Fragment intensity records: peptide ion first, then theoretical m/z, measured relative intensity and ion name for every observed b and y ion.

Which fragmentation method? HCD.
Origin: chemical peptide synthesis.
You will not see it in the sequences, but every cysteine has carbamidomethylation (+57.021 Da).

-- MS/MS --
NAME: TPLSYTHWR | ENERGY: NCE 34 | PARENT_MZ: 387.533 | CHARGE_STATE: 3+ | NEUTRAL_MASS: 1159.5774
MZ: 175.1190 | abundance: 100 | annotation: y(1); MZ: 199.1077 | abundance: 5 | annotation: b(2); MZ: 249.6322 | abundance: 16 | annotation: y(3) 2+; MZ: 300.1561 | abundance: 13 | annotation: y(4) 2+; MZ: 361.1983 | abundance: 46 | annotation: y(2); MZ: 381.6877 | abundance: 5 | annotation: y(5) 2+; MZ: 425.2037 | abundance: 13 | annotation: y(6) 2+; MZ: 498.2572 | abundance: 36 | annotation: y(3); MZ: 599.3049 | abundance: 45 | annotation: y(4); MZ: 762.3682 | abundance: 22 | annotation: y(5)
MZ: 849.4002 | abundance: 51 | annotation: y(6); MZ: 962.4843 | abundance: 11 | annotation: y(7)

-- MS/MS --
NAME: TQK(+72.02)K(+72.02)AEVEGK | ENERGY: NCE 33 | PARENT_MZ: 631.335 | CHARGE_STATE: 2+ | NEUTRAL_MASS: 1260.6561
MZ: 147.1128 | abundance: 11 | annotation: y(1); MZ: 204.1343 | abundance: 55 | annotation: y(2); MZ: 230.1135 | abundance: 46 | annotation: b(2); MZ: 333.1768 | abundance: 31 | annotation: y(3); MZ: 351.1951 | abundance: 1 | annotation: b(5) 2+; MZ: 415.7163 | abundance: 1 | annotation: b(6) 2+; MZ: 416.7242 | abundance: 2 | annotation: y(7) 2+; MZ: 430.2296 | abundance: 32 | annotation: b(3); MZ: 432.2453 | abundance: 29 | annotation: y(4); MZ: 516.7822 | abundance: 19 | annotation: y(8) 2+
MZ: 529.7719 | abundance: 1 | annotation: b(8) 2+; MZ: 558.2826 | abundance: 1 | annotation: b(9) 2+; MZ: 561.2878 | abundance: 24 | annotation: y(5); MZ: 580.8115 | abundance: 5 | annotation: y(9) 2+; MZ: 630.3457 | abundance: 5 | annotation: b(4); MZ: 632.3250 | abundance: 77 | annotation: y(6); MZ: 701.3828 | abundance: 6 | annotation: b(5); MZ: 830.4254 | abundance: 9 | annotation: b(6); MZ: 832.4411 | abundance: 76 | annotation: y(7); MZ: 929.4938 | abundance: 2 | annotation: b(7)
MZ: 1032.5571 | abundance: 100 | annotation: y(8); MZ: 1058.5364 | abundance: 3 | annotation: b(8); MZ: 1160.6157 | abundance: 2 | annotation: y(9)

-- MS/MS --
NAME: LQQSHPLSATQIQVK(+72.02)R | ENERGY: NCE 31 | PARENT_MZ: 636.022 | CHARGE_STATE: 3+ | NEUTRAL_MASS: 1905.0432
MZ: 175.1190 | abundance: 26 | annotation: y(1); MZ: 237.6554 | abundance: 1 | annotation: y(3) 2+; MZ: 242.1499 | abundance: 39 | annotation: b(2); MZ: 301.6847 | abundance: 2 | annotation: y(4) 2+; MZ: 346.1797 | abundance: 1 | annotation: b(6) 2+; MZ: 358.2267 | abundance: 20 | annotation: y(5) 2+; MZ: 370.2085 | abundance: 4 | annotation: b(3); MZ: 375.2350 | abundance: 25 | annotation: y(2); MZ: 402.7218 | abundance: 4 | annotation: b(7) 2+; MZ: 446.2378 | abundance: 6 | annotation: b(8) 2+
MZ: 457.2405 | abundance: 4 | annotation: b(4); MZ: 472.7798 | abundance: 2 | annotation: y(7) 2+; MZ: 474.3035 | abundance: 56 | annotation: y(3); MZ: 481.7563 | abundance: 3 | annotation: b(9) 2+; MZ: 532.2802 | abundance: 15 | annotation: b(10) 2+; MZ: 594.2994 | abundance: 18 | annotation: b(5); MZ: 596.3094 | abundance: 7 | annotation: b(11) 2+; MZ: 602.3621 | abundance: 100 | annotation: y(4); MZ: 652.8515 | abundance: 2 | annotation: b(12) 2+; MZ: 656.8828 | abundance: 4 | annotation: y(11) 2+
MZ: 691.3522 | abundance: 1 | annotation: b(6); MZ: 715.4461 | abundance: 65 | annotation: y(5); MZ: 725.4122 | abundance: 9 | annotation: y(12) 2+; MZ: 766.4150 | abundance: 1 | annotation: b(14) 2+; MZ: 768.9283 | abundance: 3 | annotation: y(13) 2+; MZ: 804.4363 | abundance: 12 | annotation: b(7); MZ: 832.9576 | abundance: 14 | annotation: y(14) 2+; MZ: 843.5047 | abundance: 15 | annotation: y(6); MZ: 866.4730 | abundance: 1 | annotation: b(15) 2+; MZ: 891.4683 | abundance: 7 | annotation: b(8)
MZ: 896.9869 | abundance: 2 | annotation: y(15) 2+; MZ: 944.5524 | abundance: 14 | annotation: y(7); MZ: 962.5054 | abundance: 13 | annotation: b(9); MZ: 1015.5895 | abundance: 4 | annotation: y(8); MZ: 1063.5531 | abundance: 11 | annotation: b(10); MZ: 1102.6215 | abundance: 13 | annotation: y(9); MZ: 1191.6117 | abundance: 19 | annotation: b(11); MZ: 1215.7056 | abundance: 1 | annotation: y(10); MZ: 1304.6957 | abundance: 2 | annotation: b(12); MZ: 1312.7583 | abundance: 15 | annotation: y(11)